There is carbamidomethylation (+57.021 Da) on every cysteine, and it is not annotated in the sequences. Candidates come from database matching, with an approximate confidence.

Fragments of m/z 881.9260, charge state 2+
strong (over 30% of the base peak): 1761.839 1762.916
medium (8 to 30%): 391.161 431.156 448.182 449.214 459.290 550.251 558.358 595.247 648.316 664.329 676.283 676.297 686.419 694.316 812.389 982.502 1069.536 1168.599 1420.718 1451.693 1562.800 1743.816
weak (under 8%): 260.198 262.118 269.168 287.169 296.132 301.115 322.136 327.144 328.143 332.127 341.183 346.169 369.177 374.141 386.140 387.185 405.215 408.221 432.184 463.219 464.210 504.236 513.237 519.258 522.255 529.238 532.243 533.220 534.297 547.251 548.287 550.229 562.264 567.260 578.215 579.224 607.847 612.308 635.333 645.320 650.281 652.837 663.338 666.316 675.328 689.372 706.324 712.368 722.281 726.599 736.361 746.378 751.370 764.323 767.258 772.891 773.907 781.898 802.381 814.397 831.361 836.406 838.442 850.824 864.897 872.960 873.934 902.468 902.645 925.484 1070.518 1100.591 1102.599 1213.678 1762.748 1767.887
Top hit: FNEGFVSGLYTVGNMK (99%)
Chemical formula: C80H119N19O24S
Precursor mass error: -1.2 ppm
Share of listed intensity explained: 25%
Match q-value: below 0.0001
From protein: Metallophosphoesterase (Amuc_1803, B2UN10)
Protein positions: 332-347
Species: Akkermansia muciniphila
Labelled peaks:
262.118 b(2)
301.115 int(NEG)
391.161 b(3)
431.156 b(4)-17
432.184 y(4)-17
448.182 b(4)
449.214 y(4)
548.287 y(5)
578.215 b(5)-17
595.247 b(5)
694.316 b(6)
751.370 y(14)^2
764.323 b(7)-17
812.389 y(7)
925.484 y(8)
982.502 y(9)
1069.536 y(10)
1168.599 y(11)

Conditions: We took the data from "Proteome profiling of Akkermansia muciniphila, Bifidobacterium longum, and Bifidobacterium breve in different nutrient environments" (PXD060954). Source organism: Akkermansia muciniphila ATCC BAA-835. Cleaved with trypsin. Instrument for these spectra: timsTOF Pro.